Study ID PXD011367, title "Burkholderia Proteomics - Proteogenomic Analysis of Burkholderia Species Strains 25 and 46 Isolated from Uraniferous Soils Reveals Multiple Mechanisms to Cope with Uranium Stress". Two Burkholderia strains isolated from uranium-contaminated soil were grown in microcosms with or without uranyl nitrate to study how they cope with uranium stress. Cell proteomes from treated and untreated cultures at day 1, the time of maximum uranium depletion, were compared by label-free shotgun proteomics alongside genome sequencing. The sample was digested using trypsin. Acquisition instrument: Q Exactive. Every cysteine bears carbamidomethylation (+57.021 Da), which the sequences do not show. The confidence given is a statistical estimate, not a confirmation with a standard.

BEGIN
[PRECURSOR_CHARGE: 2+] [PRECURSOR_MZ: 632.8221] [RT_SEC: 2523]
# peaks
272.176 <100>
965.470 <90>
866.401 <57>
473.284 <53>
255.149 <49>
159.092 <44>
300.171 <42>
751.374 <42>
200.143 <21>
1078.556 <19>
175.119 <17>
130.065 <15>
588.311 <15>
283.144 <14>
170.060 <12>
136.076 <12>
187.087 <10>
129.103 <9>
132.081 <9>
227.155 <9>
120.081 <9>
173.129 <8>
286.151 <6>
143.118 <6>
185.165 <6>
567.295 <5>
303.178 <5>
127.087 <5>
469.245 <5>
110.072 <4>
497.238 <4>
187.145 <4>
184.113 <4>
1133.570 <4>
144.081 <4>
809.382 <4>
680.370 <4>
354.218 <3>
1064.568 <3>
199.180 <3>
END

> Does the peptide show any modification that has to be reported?
No modifications to list.

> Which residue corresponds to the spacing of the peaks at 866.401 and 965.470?
The gap comes to 99.069. The residue that fits is valine (V), residue mass 99.068.

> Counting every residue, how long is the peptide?
Residue count: 10.

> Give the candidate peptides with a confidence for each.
{"WLVDYDGIQR": "99%"}

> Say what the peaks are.
ion	m/z
immonium Y	136.076
immonium W	159.092
y1	175.119
a2	272.176
y2-NH3	286.151
b2	300.171
y2	303.178
y4	473.284
y5	588.311
y6	751.374
y7	866.401
y8	965.470
y9	1078.556

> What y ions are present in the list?
y1, y2, y4, y5, y6, y7, y8 and y9.

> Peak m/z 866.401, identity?
The peak at m/z 866.401 belongs to y7, i.e. the last 7 residues (DYDGIQR), charge 1+.

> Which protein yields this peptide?
ABC transporter substrate-binding protein (WT26_26520, A0A1B4PZX5, Burkholderia cepacia), residues 312 to 321 (not unique: other genes encoding it, 21).

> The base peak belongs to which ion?
m/z 272.176, ion a2, the first 2 residues (WL), charge 1+, minus CO.